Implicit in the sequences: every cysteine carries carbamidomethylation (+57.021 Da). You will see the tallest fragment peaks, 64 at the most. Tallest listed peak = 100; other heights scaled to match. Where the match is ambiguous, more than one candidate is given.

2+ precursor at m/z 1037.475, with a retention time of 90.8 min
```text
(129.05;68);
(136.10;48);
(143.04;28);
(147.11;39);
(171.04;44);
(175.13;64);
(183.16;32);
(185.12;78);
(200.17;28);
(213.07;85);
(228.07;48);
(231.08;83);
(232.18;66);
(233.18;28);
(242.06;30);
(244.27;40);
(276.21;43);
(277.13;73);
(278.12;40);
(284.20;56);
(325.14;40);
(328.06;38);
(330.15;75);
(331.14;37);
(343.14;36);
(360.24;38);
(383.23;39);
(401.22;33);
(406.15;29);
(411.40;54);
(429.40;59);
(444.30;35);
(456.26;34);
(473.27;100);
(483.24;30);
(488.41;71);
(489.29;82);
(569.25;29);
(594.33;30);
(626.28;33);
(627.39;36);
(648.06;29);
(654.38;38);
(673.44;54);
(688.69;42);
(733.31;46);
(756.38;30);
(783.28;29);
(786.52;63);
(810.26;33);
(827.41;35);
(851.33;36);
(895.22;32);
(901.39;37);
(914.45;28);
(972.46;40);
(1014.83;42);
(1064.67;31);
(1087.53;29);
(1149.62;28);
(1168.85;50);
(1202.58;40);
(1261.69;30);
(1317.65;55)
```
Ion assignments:
473.27,y4
232.18,y2
175.13,y1
786.52,y7
1317.65,y12
673.44,y6
136.10,Imm-Y
171.04,b2
972.46,y9
1202.58,y11
360.24,y3
901.39,y8
594.33,b5
1087.53,y10
569.25,y5-NH3
143.04,a2
Leading candidate: AVEM[Oxidation]FYDDDADLSIIQGR (very strong)
Modifications: oxidation on M4 | Bond coverage: 13 of 17 | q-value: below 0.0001 | Source protein: Ketol-acid reductoisomerase (NADP(+)) (ilvC, A0QUX8) | Residues: 2-19 | Neutral mass: 2072.935 Da | Order taken from the database: A1-V2, E3-F5, S13-I14

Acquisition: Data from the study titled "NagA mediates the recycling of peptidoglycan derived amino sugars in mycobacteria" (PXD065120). This one is from Mycolicibacterium smegmatis. The sample: material: whole cells; medium: Middlebrook 7H9; time: mid-exponential phase (OD600 0.8); genotype: nagA deletion mutant. Proteolysis: trypsin. Recorded on Orbitrap Fusion. Low-resolution MS/MS; allow 0.5 m/z on fragment masses.